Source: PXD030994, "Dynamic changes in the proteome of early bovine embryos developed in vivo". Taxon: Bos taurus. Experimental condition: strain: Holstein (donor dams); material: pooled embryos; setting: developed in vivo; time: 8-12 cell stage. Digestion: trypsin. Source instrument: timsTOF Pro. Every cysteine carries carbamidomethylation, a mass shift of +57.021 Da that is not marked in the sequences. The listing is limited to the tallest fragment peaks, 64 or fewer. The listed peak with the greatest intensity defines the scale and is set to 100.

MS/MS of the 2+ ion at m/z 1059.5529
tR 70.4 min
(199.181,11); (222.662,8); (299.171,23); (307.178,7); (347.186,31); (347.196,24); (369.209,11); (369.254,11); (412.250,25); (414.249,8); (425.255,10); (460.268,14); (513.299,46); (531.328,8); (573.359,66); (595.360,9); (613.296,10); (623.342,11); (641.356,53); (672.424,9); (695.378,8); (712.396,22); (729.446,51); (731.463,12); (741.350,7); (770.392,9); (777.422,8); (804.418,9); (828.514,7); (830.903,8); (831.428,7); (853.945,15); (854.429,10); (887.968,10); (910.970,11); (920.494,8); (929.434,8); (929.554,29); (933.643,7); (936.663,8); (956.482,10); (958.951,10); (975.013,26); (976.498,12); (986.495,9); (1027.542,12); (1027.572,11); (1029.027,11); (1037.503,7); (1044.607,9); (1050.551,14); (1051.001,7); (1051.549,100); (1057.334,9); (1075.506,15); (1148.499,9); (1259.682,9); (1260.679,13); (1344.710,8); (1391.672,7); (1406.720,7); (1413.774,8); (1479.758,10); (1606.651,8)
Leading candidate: AVQLTQAM[Oxidation]DTNTVGVLLAEK (secure)
Modifications: oxidation on M8; Molecular formula: C90H156N24O32S; Calculated mass: 2117.1038 Da; Precursor error: -5.9 ppm; Bond coverage: 14 of 19; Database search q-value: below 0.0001; Taxon: Bos taurus; Precursor neutral mass: 2117.091 Da; Residues the ladder does not order: A1-Q3, D9-T10, A18-K20
Peak annotations:
b3	299.17
y3	347.20
b4	412.25
y4	460.27
b5	513.30
y5	573.36
b6-H2O	623.34
b6	641.36
y6	672.42
b7-NH3	695.38
b7	712.40
y7	729.45
y8	828.51
y16 2+	853.95
y9	929.55
prec-H2O 2+	1050.55
b10	1075.51
y12	1259.68
y12 iso1	1260.68
y13	1406.72